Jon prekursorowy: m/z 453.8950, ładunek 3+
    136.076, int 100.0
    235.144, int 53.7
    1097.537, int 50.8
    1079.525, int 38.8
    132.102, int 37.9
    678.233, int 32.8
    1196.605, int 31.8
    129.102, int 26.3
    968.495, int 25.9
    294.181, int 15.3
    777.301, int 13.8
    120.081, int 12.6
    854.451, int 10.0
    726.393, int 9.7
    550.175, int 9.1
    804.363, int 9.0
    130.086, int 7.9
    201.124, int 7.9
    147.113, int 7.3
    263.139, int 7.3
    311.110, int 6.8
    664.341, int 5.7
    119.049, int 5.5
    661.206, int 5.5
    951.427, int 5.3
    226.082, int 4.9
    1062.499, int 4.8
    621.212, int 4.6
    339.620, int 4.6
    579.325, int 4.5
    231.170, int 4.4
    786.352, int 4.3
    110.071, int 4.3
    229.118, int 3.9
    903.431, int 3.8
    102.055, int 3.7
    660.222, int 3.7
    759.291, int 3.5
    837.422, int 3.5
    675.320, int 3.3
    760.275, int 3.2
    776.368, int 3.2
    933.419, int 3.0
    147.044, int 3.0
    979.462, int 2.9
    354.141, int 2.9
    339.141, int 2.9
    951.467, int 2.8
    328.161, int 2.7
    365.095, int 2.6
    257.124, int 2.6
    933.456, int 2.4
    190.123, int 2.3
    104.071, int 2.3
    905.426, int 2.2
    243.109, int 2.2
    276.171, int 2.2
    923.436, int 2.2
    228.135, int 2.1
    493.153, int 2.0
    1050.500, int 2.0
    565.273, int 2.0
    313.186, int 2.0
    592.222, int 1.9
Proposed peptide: YVENQFREFK
Confidence: confident, 99%
Modified residues: none | Molecular formula: C63H90N16O18 | Theoretical neutral mass: 1358.6619 Da | Precursor mass error: +0.9 ppm | Matched intensity: 65% | Organism: Homo sapiens | Precursor neutral mass: 1358.663 Da | Order not fixed by the main ion series: R7-E8
Peak identities: 147.113: y1, 294.181: y2, 579.325: y4, 726.393: y5, 854.451: y6, 968.495: y7, 1097.537: y8, 1196.605: y9, 263.139: b2, 129.102: y1-18, 130.086: y1-17, 276.171: y2-18, 837.422: y6-17, 951.467: y7-17, 1079.525: y8-18, 235.144: a2, 201.124: int(VE-28), 229.118: int(VE), 243.109: int(NQ), 102.055: immonium E, 120.081: immonium F, 136.076: immonium Y

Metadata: Species listed for the study: Homo sapiens and Human immunodeficiency virus 1. These peptides were analyzed without prior protease digestion. Analysis was carried out on Q Exactive HF.